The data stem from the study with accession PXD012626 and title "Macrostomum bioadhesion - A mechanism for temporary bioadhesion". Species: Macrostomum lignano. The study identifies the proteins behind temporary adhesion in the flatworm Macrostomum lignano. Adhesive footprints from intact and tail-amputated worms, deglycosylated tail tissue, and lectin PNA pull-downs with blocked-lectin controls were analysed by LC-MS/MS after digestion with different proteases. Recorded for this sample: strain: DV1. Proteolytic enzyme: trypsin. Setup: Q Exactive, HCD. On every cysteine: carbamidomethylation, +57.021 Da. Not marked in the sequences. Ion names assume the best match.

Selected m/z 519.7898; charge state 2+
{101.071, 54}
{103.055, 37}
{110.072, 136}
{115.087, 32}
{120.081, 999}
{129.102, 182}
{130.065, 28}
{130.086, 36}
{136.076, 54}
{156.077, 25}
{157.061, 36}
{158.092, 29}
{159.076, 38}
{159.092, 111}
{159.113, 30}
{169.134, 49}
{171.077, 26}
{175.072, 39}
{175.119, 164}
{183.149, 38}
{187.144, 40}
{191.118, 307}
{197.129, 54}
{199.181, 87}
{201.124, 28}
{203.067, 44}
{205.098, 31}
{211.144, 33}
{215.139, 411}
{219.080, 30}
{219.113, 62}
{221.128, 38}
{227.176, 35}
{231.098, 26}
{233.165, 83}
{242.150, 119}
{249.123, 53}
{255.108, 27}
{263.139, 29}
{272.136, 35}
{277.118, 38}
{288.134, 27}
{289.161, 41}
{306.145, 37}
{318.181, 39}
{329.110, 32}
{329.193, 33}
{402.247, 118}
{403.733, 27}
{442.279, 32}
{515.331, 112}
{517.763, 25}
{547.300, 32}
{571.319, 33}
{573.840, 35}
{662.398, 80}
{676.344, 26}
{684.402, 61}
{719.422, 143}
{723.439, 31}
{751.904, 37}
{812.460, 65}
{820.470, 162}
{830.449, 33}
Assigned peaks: 175.12 [y1] | 289.16 [y2] | 402.25 [y3] | 515.33 [y4] | 662.40 [y5] | 719.42 [y6] | 820.47 [y7] | 219.11 [b2] | 158.09 [y1-NH3] | 272.14 [y2-NH3] | 191.12 [a2] | 159.08 [internal-TG] | 199.18 [internal-II-CO] | 205.10 [internal-GF] | 221.13 [internal-FT-CO] | 227.18 [internal-II] | 249.12 [internal-FT] | 288.13 [internal-FTG-H2O] | 306.15 [internal-FTG] | 318.18 [internal-GFI] | 120.08 [imm. F]
Putative IDs:
1) AFTGFIINR: 0.99
Modified residues: none | Formula: C49H75N13O12 | Error: -0.7 ppm | Bonds covered: 7 of 8 | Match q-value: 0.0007 | Organism: Macrostomum lignano | Residues the ladder does not order: A1-F2